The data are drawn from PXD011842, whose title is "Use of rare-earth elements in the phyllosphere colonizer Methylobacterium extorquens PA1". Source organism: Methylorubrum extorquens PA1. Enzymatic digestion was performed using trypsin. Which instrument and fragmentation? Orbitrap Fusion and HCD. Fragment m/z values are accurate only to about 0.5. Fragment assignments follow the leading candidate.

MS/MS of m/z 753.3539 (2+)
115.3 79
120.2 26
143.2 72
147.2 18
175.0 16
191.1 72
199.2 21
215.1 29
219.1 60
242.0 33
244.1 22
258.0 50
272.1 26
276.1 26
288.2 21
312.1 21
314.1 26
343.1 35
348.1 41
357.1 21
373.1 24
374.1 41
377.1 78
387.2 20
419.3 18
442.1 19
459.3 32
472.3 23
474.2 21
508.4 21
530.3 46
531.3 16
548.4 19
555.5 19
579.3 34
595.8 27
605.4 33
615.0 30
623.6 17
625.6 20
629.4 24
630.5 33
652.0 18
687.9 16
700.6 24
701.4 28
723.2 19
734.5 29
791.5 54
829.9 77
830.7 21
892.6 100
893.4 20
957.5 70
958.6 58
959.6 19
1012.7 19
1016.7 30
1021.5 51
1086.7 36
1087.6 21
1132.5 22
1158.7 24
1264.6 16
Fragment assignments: 147.2 y1 +K; 276.1 y2 +E; 377.1 y3 +T; 605.4 y5 +DL; 734.5 y6 +E; 791.5 y7 +G; 892.6 y8 +T; 1021.5 y9 +E; 1264.6 y11 +DQ; 143.2 b1 +[Carbamyl]-V; 242.0 b2 +V; 357.1 b3 +D; 472.3 y4-H2O; 115.3 a1; 893.4 y8+i
Rank 1: [Carbamyl]-VVDQETGEDLTEK
Confidence in the match: strong, 85%
Modified residues: carbamylation on the N-terminus; Bonds covered: 11 of 12; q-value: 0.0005; Measured neutral mass: 1504.693 Da; Residues the ladder does not order: D9-L10